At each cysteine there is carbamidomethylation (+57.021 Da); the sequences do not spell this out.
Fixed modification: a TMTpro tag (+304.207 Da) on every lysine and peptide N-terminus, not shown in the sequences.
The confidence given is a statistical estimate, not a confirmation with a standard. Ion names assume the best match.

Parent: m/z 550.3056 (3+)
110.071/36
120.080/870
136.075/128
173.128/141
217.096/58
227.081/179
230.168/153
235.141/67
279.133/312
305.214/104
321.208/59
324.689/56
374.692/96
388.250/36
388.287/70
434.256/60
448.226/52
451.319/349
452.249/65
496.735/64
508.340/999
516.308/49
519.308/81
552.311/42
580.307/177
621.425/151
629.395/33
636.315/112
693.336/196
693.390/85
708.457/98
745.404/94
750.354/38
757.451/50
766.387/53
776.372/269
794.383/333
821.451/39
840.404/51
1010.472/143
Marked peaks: y1+ +K 451.319 | y2+ +G 508.340 | y3+ +L 621.425 | y4+ +S 708.457 | b1+ +E 434.256 | b3+ +DS 636.315 | b4+ +G 693.336 | b5+ +T 794.383 | b5-H2O+ 776.372 | b7-H2O+ 1010.472 | a5+ 766.387 | imm(F) 120.080 | cleaved tag 305.214
Call: EDSGTFSLGK [high, 99%]
Modified residues: only the fixed ones | Molecular formula: C60[13C]14H119N13[15N]4O24 | Calculated monoisotopic mass: 1647.8965 Da | Error: -0.9 ppm | Matched intensity: 62% | Bonds covered: 8 of 9 | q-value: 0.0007 | Source protein: Interferon-inducible double-stranded RNA-dependent protein kinase activator A (Prkra, Q4V8C7) | Neutral mass: 1647.895 Da

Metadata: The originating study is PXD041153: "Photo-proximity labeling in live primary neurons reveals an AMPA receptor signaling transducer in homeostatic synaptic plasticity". The sample is from Rattus norvegicus. The sample: material: primary neurons. The proteins were cleaved with trypsin. Spectrometer: Orbitrap Exploris 480. Fragment m/z values are singly charged equivalents where a charge could be assigned, and as recorded otherwise.